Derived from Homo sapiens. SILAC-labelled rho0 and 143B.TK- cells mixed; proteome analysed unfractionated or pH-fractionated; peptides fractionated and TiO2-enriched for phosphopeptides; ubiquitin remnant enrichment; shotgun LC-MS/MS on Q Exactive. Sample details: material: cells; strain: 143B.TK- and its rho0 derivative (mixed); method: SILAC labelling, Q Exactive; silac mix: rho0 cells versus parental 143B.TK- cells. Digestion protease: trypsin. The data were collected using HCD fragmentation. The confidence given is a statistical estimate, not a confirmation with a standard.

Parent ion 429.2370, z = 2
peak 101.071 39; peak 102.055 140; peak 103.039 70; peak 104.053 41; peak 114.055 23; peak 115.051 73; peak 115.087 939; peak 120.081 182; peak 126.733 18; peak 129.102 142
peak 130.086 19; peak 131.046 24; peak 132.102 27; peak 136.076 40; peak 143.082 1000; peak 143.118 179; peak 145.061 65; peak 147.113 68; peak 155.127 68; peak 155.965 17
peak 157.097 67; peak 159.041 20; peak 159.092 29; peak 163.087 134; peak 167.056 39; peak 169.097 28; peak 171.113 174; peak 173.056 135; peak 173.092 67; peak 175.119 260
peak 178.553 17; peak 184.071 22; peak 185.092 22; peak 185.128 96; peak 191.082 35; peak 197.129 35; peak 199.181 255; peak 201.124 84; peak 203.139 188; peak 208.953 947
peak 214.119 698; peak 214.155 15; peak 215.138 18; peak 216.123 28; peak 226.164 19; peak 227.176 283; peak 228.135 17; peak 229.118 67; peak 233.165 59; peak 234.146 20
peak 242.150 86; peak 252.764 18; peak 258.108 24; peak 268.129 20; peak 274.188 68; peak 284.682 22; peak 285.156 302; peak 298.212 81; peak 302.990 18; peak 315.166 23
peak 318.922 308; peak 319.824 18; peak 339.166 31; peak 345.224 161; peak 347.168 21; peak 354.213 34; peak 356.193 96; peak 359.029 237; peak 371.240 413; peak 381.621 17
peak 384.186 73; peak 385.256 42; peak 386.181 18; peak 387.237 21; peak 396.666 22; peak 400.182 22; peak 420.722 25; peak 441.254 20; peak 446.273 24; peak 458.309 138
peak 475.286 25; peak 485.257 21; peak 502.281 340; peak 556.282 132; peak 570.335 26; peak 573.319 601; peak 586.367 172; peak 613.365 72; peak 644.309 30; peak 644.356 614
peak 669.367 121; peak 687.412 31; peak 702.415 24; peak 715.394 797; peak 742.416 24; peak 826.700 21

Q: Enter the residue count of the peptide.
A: 8 residues long.

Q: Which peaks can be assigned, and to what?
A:
mz,ion
104.053,imm. M
115.087,a1+
143.082,b1+
175.119,y1+
197.129,PV internal
214.119,b2+
274.188,y2+
285.156,b3+
354.213,y3-NH3+
356.193,b4+
371.240,y3+
420.722,precursor-NH3++
485.257,y4-NH3+
502.281,y4+
573.319,y5+
644.356,y6+
715.394,y7+

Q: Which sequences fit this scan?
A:
- (+43.01)-VAAAMPVR: firm, 99%

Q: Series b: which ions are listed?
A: b1, b2, b3 and b4.